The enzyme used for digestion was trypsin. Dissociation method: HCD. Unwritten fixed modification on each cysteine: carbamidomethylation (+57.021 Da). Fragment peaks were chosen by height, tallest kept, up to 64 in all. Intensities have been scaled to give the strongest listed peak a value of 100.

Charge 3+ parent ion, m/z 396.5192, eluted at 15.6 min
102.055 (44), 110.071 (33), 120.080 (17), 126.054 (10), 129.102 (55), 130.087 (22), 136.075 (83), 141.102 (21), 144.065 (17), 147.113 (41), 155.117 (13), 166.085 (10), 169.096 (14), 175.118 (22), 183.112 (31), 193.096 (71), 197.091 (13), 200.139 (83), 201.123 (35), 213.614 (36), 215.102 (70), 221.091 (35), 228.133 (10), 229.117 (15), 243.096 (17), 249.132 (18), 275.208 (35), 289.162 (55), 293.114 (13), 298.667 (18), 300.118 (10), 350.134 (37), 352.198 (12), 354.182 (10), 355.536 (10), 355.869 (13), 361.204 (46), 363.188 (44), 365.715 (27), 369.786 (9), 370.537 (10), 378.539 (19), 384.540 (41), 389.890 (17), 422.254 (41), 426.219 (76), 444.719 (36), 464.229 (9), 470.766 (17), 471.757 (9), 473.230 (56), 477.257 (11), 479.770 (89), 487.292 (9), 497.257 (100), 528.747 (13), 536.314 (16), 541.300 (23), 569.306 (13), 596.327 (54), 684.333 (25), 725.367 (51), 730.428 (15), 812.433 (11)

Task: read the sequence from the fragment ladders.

Precursor at m/z 396.5192 and 3+, hence neutral mass 1186.536 Da.

Reading the y ions from the C-terminus, with water plus a proton (19.018) as the start:
y1 175.118: +156.100 = R
y? 289.162: +114.044 = a mass that would fit N, or G + G
y? 426.219: +137.057 = H
y? 497.257: +71.038 = A
y? 596.327: +99.070 = V
y? 725.367: +129.040 = E
The whole peptide (MH+) lies 462.18 above the last y ion, matching an unassigned stretch

We read the b series from the N-terminus, starting from a proton (1.007):
b2 243.096: +242.089 = a gap, perhaps N + Q
b3 300.118: +57.022 = G

Across the two ladders, b 300.118 to the complement of y 725.367: 163.07 = Y

So far the sequence reads [242.089 Da]GYEVAH[114.044 Da]R, with masses in place of the unread parts.

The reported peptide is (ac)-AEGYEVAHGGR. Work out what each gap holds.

The gap of 242.089 is (ac)-AE, calculated 242.090.
The gap of 114.044 is GG, calculated 114.043.
Peptide mass: 1186.537 Da (calculated).

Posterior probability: 99%
Explained peaks: immonium E = 102.055 | immonium H = 110.071 | immonium Y = 136.075 | y1 = 175.118 | internal GY-28 = 193.096 | internal EV-28 = 201.123 | y4^2 = 213.614 | a2 = 215.102 | internal GY = 221.091 | internal EV = 229.117 | b2 = 243.096 | y5^2 = 249.132 | y3 = 289.162 | internal YE = 293.114 | y6^2 = 298.667 | b3 = 300.118 | internal EGY = 350.134 | y7-18^2 = 354.182 | y7^2 = 363.188 | y4 = 426.219 | y8^2 = 444.719 | y9-18^2 = 464.229 | y9^2 = 473.230 | y5 = 497.257 | y10-18^2 = 528.747 | y6 = 596.327 | y7 = 725.367